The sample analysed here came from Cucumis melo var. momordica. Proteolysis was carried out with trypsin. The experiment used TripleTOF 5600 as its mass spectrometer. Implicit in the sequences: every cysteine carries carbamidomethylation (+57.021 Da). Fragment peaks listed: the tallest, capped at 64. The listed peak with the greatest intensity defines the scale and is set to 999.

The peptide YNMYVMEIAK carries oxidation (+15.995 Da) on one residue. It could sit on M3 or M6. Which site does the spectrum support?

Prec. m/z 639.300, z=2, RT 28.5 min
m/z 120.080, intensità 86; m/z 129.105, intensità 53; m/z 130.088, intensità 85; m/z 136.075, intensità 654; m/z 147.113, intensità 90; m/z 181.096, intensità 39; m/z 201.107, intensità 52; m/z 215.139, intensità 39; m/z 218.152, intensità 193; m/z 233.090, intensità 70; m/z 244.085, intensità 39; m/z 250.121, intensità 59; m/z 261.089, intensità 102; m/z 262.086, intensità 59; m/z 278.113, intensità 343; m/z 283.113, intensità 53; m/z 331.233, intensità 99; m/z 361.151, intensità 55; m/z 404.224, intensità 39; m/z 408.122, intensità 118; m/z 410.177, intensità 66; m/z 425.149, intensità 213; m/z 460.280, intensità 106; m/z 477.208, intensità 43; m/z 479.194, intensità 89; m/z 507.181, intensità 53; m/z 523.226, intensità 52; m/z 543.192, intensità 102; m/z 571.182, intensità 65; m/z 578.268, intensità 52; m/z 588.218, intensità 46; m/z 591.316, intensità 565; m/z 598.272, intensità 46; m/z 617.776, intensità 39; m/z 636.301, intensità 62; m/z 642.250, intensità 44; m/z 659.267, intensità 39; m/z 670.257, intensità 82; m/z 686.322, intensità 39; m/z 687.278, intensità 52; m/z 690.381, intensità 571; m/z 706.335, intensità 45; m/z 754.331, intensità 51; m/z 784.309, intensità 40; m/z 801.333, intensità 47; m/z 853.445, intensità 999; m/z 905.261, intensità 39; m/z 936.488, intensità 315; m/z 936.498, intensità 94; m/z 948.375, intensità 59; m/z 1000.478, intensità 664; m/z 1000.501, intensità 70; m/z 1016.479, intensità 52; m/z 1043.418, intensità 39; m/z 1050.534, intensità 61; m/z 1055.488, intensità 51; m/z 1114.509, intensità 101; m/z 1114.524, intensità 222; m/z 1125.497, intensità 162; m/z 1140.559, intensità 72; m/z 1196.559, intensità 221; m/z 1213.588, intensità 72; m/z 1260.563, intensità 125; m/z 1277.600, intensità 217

The observation of y5 at 591.316, y6 at 690.381 and y7 at 853.445 is consistent with M3 and inconsistent with M6. Assigned site M3: YNM[+15.9949]YVMEIAK.

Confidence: almost certain
Fragment ions: 130.088 (y1-NH3), 136.075 (Y immonium), 147.113 (y1), 218.152 (y2), 250.121 (a2), 261.089 (b2-NH3), 262.086 (int. NM[+15.9949]), 278.113 (b2), 331.233 (y3), 361.151 (b3-CH4SO), 408.122 (b3-NH3), 410.177 (int. M[+15.9949]YV), 425.149 (b3), 460.280 (y4), 571.182 (b4-NH3), 588.218 (b4), 591.316 (y5), 670.257 (b5-NH3), 687.278 (b5), 690.381 (y6), 853.445 (y7), 936.488 (y8-CH4SO), 1000.478 (y8), 1043.418 (b8-NH3), 1050.534 (y9-CH4SO), 1114.524 (y9)